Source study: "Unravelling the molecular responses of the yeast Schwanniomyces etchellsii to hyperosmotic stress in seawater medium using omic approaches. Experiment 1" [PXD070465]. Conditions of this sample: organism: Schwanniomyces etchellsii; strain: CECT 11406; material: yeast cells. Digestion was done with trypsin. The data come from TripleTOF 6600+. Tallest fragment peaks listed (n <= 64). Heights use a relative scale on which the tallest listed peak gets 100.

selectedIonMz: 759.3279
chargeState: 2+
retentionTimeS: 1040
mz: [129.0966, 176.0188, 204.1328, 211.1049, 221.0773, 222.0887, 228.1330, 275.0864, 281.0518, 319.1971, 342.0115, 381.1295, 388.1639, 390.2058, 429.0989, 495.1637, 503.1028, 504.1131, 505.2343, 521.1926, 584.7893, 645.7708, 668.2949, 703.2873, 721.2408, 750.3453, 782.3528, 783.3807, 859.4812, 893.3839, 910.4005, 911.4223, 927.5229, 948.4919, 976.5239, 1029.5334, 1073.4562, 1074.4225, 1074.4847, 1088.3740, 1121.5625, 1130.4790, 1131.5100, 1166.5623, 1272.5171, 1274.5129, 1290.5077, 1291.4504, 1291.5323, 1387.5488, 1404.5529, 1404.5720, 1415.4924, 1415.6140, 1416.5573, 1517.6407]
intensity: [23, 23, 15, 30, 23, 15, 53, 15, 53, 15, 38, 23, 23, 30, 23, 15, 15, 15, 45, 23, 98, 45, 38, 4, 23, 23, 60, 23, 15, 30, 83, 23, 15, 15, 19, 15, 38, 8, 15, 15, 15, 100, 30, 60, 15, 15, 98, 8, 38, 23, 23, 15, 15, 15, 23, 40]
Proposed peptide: INC[Carbamidomethyl]GYQNYDWGK [near certain, 99%]
Modified residues: carbamidomethylation on C3; Calculated monoisotopic mass: 1516.6405 Da; Intensity explained: 50%; Cleavages seen: 10 of 11; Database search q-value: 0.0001; Observed mass: 1516.641 Da; Residues the ladder does not order: G11-K12
Peak identities: y2 (204.1328), y3 (390.2058), y4 (505.2343), y5 (668.2949), y6 (782.3528), y7 (910.4005), y8 (1073.4562), y9 (1130.4790), y10 (1290.5077), y10 2+ (645.7708), y11 (1404.5720), b2 (228.1330), b3 (388.1639), y7-NH3 (893.3839), y10-H2O (1272.5171), y11-NH3 (1387.5488), b2-NH3 (211.1049), precursor (1517.6407), int(NC[Carbamidomethyl]GY) (495.1637), int(QNYD) (521.1926)